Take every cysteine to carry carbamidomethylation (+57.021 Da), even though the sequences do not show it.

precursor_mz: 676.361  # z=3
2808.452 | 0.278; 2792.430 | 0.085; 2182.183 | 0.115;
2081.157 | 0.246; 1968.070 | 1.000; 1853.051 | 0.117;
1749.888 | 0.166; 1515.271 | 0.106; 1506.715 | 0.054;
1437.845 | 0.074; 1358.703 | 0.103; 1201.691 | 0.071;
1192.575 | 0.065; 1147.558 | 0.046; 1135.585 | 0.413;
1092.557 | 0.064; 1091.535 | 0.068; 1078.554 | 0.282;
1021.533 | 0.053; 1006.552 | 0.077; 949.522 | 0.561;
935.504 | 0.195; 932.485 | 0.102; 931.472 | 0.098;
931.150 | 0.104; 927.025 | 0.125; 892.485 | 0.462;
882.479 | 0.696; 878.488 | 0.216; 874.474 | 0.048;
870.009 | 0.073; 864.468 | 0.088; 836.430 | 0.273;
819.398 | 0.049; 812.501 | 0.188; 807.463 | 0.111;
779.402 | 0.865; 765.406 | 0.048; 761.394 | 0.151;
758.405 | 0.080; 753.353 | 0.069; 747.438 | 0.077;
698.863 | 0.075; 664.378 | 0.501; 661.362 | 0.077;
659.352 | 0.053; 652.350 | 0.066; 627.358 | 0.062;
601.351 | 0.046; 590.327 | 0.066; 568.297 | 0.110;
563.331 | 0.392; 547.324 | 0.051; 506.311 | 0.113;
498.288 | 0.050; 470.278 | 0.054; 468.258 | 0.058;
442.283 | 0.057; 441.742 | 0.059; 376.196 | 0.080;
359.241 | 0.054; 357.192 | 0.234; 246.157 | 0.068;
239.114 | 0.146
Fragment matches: -
Sequences that fit: unidentified
Measured neutral mass: 2026.061 Da

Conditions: Organism of origin: Pseudomonas aeruginosa BWHPSA046. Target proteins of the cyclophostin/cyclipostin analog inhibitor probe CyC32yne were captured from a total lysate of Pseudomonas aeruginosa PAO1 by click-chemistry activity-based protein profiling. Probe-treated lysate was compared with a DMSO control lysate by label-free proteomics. Sample details: strain: PAO1; material: total cell lysate; extract: streptavidin enrichment of desthiobiotin-clicked proteins. Digestion: trypsin. MS used: Q Exactive Plus. Processing: isotope clusters collapsed and converted to charge 1; other peaks left as measured.